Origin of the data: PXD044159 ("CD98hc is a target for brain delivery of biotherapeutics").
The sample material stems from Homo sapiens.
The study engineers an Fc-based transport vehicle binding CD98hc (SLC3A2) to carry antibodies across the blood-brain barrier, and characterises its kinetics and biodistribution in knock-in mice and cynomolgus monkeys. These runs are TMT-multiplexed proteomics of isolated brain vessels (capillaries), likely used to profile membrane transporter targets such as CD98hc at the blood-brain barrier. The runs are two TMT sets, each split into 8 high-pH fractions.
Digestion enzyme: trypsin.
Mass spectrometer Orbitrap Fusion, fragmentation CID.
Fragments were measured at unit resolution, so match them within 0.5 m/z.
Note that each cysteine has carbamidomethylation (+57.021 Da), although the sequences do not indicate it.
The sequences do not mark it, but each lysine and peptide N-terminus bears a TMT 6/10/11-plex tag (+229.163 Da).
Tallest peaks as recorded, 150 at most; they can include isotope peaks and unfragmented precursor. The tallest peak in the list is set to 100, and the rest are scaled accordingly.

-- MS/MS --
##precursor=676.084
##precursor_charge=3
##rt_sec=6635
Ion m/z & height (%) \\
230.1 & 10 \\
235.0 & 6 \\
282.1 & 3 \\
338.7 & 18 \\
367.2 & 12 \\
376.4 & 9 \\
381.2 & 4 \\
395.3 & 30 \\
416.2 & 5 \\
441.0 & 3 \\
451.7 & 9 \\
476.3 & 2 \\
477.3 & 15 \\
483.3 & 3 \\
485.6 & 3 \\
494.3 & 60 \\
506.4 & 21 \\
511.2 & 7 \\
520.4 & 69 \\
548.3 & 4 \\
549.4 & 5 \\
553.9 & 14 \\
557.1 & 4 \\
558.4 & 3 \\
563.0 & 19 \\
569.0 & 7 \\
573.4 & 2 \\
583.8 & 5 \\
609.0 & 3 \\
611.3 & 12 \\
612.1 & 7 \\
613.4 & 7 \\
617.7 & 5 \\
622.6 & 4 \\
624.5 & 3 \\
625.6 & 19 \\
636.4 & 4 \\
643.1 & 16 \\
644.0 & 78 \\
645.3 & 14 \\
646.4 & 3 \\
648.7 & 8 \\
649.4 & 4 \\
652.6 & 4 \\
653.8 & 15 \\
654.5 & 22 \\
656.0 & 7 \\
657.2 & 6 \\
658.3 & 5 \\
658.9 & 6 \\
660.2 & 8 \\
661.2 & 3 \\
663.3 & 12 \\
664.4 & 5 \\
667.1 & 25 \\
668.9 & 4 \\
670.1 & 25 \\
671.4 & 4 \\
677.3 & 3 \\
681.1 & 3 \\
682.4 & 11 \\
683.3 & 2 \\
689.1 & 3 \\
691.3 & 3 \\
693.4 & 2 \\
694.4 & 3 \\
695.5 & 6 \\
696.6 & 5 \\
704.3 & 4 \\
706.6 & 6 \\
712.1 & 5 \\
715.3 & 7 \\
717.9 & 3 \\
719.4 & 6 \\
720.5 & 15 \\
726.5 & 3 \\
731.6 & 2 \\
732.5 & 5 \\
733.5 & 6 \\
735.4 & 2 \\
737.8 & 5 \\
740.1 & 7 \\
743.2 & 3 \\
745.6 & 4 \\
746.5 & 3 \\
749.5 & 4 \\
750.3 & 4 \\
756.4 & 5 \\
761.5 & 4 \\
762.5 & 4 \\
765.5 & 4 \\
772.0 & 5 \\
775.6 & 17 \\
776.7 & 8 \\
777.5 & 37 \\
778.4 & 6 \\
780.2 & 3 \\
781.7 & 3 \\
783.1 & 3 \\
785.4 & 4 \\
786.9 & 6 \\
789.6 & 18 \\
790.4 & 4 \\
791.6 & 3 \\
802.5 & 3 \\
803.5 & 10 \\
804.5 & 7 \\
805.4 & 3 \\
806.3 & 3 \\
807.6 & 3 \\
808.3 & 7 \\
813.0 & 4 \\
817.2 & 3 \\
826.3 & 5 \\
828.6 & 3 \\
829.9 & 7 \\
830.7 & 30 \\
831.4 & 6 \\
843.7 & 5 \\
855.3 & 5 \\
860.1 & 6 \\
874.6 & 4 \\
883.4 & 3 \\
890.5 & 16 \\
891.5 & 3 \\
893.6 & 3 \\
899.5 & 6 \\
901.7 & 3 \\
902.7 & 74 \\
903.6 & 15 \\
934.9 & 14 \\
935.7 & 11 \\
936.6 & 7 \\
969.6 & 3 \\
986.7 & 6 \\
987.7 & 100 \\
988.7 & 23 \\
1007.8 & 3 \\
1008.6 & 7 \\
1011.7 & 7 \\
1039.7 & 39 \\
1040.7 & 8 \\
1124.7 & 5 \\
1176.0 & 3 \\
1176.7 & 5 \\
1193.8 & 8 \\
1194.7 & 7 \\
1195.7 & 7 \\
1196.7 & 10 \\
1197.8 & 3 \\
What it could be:
- HPVLLLHPLGGWTK - 0.99
Modifications: only the fixed ones; Molecular formula: C92[13C]8H158N22[15N]2O20; Calculated monoisotopic mass: 2025.2293 Da; Share of listed intensity explained: 49%; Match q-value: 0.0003; From protein: Bifunctional 3'-phosphoadenosine 5'-phosphosulfate synthase 2 (PAPSS2, O95340); Protein's organism: Homo sapiens; Measured neutral mass: 2025.230 Da; Order not fixed by the main ion series: P2-L4
Annotated peaks: 376.4 = y1 +K, 477.3 = y2 +T, 663.3 = y3 +W, 720.5 = y4 +G, 777.5 = y5 +G, 890.5 = y6 +L, 987.7 = y7 +P, 494.3 = y7²⁺, 1124.7 = y8 +H, 563.0 = y8²⁺, 830.7 = y13²⁺, 367.2 = b1 +H, 338.7 = b4²⁺ +PVL, 789.6 = b5 +L, 395.3 = b5²⁺, 902.7 = b6 +L, 1039.7 = b7 +H, 520.4 = b7²⁺, 625.6 = b9²⁺ +PL, 682.4 = b11²⁺ +GG, 775.6 = b12²⁺ +W, 667.1 = y10-H2O²⁺, 664.4 = y3 13C, 778.4 = y5 13C, 790.4 = b5 13C, 891.5 = y6 13C, 903.6 = b6 13C, 988.7 = y7 13C, 1040.7 = b7 13C